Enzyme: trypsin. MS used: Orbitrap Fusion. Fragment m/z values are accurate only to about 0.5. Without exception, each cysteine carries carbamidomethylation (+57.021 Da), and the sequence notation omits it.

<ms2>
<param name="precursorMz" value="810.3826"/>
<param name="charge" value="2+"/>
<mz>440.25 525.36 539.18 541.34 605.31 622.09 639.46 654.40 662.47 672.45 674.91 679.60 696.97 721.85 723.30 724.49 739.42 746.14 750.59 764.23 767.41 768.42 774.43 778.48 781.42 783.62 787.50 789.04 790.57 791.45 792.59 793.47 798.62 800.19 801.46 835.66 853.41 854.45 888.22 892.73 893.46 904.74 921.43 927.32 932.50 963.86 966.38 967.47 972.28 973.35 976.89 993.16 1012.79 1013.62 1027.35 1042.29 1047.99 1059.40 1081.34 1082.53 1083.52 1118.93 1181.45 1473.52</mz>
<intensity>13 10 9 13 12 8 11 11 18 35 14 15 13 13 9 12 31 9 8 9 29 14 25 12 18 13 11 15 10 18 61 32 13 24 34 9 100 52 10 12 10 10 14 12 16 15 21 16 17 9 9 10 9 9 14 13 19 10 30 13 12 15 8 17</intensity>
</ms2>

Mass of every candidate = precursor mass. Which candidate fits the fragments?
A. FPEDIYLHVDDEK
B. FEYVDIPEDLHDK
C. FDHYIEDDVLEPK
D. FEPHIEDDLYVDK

Option B.

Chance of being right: 99%
Fragment annotation:
b3	440.25
b4	539.18
y9++	541.34
b5	654.40
y11++	672.45
b6	767.41
b6 M+1	768.42
p-H2O++	801.46
y7	853.41
y7 M+1	854.45
y8	966.38
y8 M+1	967.47
y9	1081.34
y9 M+1	1082.53
b12	1473.52